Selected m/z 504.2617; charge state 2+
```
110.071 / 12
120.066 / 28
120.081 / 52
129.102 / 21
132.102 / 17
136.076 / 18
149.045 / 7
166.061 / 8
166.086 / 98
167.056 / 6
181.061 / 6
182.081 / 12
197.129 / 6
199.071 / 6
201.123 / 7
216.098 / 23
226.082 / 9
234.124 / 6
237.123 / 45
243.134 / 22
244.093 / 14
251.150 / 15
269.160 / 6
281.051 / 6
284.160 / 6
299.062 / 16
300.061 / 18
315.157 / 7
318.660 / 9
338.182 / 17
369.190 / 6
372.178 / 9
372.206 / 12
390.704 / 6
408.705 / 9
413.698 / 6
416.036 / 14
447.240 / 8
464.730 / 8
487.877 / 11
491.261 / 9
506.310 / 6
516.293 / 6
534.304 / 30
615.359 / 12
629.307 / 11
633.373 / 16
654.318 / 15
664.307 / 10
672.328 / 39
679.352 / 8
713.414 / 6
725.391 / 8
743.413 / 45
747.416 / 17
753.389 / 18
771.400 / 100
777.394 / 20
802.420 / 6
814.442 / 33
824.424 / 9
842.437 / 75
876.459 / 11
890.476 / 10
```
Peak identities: {"771.400": "b7", "166.086": "y1", "842.437": "b8", "120.081": "imm F", "237.123": "y2", "672.328": "b6", "814.442": "a8", "753.389": "b7-H2O", "654.318": "b6-H2O", "824.424": "b8-H2O"}
Call: EERTVGVAF
Est. probability: 90%
Molecular formula: C44H70N12O15
Precursor mass error: +0.5 ppm
Share of listed intensity explained: 43%
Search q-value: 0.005
Protein match: Activating molecule in BECN1-regulated autophagy protein 1 (AMBRA1, Q9C0C7)
Position in protein: 642-650
Measured neutral mass: 1006.509 Da
Order taken from the database: E1-G6
Another precursor seems to contribute: IHSPVVNEL/2 at m/z 504.28, with y1 132.102, b2 251.150, b3 338.182, b5 534.304, b6 633.373, b7 747.416, b8 876.459

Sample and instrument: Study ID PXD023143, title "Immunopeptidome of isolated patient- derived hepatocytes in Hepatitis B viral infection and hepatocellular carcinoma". The sample originates from Homo sapiens. The sample: extract: HLA-I bound peptides (immunoprecipitation). Take into account that no protease digestion was applied to these peptides. Tandem mass spectra were obtained on Orbitrap Fusion Lumos by means of HCD fragmentation.